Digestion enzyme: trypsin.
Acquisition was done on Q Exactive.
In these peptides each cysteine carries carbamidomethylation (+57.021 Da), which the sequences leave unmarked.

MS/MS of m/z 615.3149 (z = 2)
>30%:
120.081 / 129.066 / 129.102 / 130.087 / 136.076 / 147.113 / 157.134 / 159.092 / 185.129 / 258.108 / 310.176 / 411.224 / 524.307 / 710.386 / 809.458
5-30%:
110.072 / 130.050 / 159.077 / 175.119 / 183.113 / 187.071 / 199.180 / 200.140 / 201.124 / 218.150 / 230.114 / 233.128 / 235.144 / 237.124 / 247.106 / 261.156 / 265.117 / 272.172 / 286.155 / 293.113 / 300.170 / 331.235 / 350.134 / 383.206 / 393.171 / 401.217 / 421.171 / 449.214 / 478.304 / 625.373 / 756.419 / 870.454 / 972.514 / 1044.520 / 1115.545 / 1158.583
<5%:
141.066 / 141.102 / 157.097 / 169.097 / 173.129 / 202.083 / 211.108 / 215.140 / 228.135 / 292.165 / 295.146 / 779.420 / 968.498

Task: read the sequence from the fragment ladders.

Taking the precursor at m/z 615.3149 with its charge of 2+, we get a neutral mass of 1228.615 Da.

y ladder, starting at 19.018 for water plus a proton, read from the C-terminus:
y1 147.113: +128.095 = K
y2 310.176: +163.063 = Y
y3 411.224: +101.048 = T
y4 524.307: +113.083 = L/I
y5 710.386: +186.079 = W
y6 809.458: +99.072 = V
y7 972.514: +163.056 = Y
y 1158.583: +186.069 = possibly W, or A + D, or E + G (order not shown)
How far from the last y ion to MH+? 71.04 = A

b ladder as read from the N-terminus, with a proton (1.007) as the base:
b 129.066: +128.059 = possibly Q, or A + G (order not shown)
b 258.108: +129.042 = E
b 421.171: +163.063 = Y

Across the two ladders, b 129.066 to the complement of y 1158.583: 57.02 = G

Result: AGEYVWLTYK, 1228.613 Da (calculated). Note that the steps do not separate L from I.

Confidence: confident
Identified fragments: {"Imm-Y": 136.076, "b(2)": 129.066, "b(3)": 258.108, "y(1)": 147.113, "y(5)": 710.386, "y(1)-H2O": 129.102, "y(3)": 411.224, "y(2)": 310.176, "Imm-W": 159.092, "y(1)-NH3": 130.087, "y(6)": 809.458, "y(4)": 524.307, "int GE": 187.071, "y(7)": 972.514, "int VW": 286.155, "int TY": 265.117, "int EY": 293.113, "int GEY": 350.134, "int TY-H2O": 247.106, "int WL": 300.170, "int GE-CO": 159.077, "b(4)": 421.171, "int TY-CO": 237.124, "int WLT-H2O": 383.206, "y(9)": 1158.583, "a(3)": 230.114, "int WLT": 401.217, "int LT": 215.140, "y(2)-H2O": 292.165}